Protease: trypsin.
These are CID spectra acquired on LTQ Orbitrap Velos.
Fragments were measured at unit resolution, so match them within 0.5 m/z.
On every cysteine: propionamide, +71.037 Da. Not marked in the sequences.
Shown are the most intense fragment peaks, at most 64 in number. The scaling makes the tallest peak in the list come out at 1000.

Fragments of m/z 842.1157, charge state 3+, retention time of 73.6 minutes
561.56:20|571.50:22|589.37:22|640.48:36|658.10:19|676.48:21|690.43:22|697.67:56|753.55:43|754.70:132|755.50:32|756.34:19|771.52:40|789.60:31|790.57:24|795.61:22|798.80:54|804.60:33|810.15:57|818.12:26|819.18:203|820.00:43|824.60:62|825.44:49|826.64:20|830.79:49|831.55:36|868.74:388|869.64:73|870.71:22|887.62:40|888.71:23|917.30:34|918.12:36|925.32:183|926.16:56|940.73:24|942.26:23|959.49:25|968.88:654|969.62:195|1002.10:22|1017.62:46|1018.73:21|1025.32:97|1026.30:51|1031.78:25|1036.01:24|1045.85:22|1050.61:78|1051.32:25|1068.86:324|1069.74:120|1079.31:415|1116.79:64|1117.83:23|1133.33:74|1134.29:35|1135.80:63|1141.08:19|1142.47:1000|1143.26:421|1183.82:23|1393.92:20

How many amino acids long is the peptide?
It has 23 residues.

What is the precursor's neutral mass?
Neutral mass: 2523.325 Da; formula: (m/z − 1.00728) × 3.

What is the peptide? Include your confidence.
1. IQFSLSIVENPIDGADSVELLHK | 99%

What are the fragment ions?
ion	m/z
y13	1393.92
y14++	754.70
y15++	819.18
y16++	868.74
y17++	925.32
y18++	968.88
y19++	1025.32
y20++	1068.86
y21++	1142.47
b5	589.37
b6	676.48
b7	789.60
b9	1017.62
y10-H2O	1050.61
b7-H2O	771.52
b9 13C	1018.73